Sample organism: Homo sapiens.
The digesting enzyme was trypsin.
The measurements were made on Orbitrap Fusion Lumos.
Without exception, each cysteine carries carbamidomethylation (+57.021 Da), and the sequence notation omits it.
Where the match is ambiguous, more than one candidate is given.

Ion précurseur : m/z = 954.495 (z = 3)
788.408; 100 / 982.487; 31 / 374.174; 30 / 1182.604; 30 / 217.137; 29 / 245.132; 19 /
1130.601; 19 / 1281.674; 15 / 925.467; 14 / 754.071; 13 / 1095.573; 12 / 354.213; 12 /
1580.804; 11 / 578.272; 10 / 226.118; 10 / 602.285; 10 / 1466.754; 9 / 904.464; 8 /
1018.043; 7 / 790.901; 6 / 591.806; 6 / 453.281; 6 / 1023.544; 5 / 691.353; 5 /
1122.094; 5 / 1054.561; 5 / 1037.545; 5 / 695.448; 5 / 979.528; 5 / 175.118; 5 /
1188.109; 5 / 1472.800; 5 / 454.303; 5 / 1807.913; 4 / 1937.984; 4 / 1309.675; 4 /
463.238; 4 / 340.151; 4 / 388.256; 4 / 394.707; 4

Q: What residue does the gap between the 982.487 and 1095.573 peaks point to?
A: A gap of 113.086 fits leucine or isoleucine (L/I), residue mass 113.084.

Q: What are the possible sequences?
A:
1) MLEIDPQKVNINGGAVSLGHPIGMSGAR 99%

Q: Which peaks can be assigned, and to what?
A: 175.118 y1+, 578.272 y6+, 691.353 y7+, 788.408 y8+, 394.707 y8++, 925.467 y9+, 463.238 y9++, 982.487 y10+, 1095.573 y11+, 1182.604 y12+, 591.806 y12++, 1466.754 y16+, 1807.913 y19+, 904.464 y19++, 1018.043 y21++, 1130.601 y23++, 1188.109 y24++, 245.132 b2+, 374.174 b3+, 602.285 b5+, 1054.561 b9+, 1281.674 b11+, 1580.804 b15+, 790.901 b15++, 1037.545 b20++, 1122.094 y23-NH3++, 217.137 a2+, 226.118 internal-PQ, 354.213 internal-PQK, 453.281 internal-PQKV

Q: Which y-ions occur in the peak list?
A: y1, y6, y7, y8, y9, y10, y11, y12, y16, y19, y21, y23 and y24.

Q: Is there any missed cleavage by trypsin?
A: 1; cleavage was missed after K8.

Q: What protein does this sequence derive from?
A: Acetyl-CoA acetyltransferase, mitochondrial (ACAT1, P24752), residues 366 to 393.